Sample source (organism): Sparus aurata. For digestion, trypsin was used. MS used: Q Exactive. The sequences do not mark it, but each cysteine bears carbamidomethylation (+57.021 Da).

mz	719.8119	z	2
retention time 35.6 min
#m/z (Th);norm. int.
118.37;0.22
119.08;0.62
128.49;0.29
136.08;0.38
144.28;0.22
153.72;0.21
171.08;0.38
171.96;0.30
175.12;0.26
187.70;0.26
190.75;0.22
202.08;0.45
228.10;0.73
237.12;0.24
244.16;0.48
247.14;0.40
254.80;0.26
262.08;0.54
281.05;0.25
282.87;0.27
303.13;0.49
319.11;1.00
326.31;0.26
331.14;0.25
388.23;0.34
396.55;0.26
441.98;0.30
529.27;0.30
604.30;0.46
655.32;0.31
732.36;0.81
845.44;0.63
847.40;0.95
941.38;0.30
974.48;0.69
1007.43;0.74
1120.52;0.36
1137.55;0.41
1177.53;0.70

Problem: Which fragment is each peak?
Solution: 244.16: y2, 529.27: y5, 847.40: y8, 1007.43: y9, 1120.52: y10, 1177.53: y11, 262.08: b2, 319.11: b3, 331.14: internal-CGL

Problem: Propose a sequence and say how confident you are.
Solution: TCGLCGNFNGNPK (confidence 99%)

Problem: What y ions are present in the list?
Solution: y2, y5, y8, y9, y10 and y11.

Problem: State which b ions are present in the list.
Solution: b2 and b3.

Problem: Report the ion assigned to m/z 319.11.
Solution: The peak at m/z 319.11 comes from b3, that is, the first 3 residues (TCG), charge 1+.